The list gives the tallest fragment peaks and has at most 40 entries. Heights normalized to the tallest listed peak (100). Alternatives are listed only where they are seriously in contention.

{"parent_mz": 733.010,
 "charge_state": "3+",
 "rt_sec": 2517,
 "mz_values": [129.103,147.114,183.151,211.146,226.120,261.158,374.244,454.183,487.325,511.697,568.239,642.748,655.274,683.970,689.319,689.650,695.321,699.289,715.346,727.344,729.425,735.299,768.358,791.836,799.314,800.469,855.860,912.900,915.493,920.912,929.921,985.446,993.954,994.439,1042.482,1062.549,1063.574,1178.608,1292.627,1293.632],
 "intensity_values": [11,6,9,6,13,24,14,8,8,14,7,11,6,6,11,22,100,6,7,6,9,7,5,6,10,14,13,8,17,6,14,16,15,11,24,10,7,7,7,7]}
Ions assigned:
* 147.114 = y1+
* 261.158 = y2+
* 374.244 = y3+
* 487.325 = y4+
* 729.425 = y6+
* 800.469 = y7+
* 915.493 = y8+
* 1292.627 = y11+
* 715.346 = y12++
* 929.921 = y16++
* 993.954 = y17++
* 1042.482 = y18++
* 695.321 = y18+++
* 211.146 = b2+
* 768.358 = b7+
* 568.239 = b10++
* 699.289 = b12++
* 791.836 = b14++
* 855.860 = b15++
* 129.103 = y1-H2O+
* 920.912 = y16-H2O++
* 985.446 = y17-NH3++
* 183.151 = a2+
* 727.344 = precursor-NH3+++
* 226.120 = PQ internal
* 655.274 = PQENAD internal
* 1293.632 = y11+ M+1
Peptide call: IPQENADHDDFDANQLLNK (0.99)
PTMs: none
Formula: C93H141N27O35
Calculated mass: 2196.0083 Da
Source protein: Disabled homolog 2 (DAB2, P98082)
Protein positions: 692-710
Order not shown by the fragments: E4-D7

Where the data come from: The sample was prepared from Homo sapiens. Fragmentation by HCD.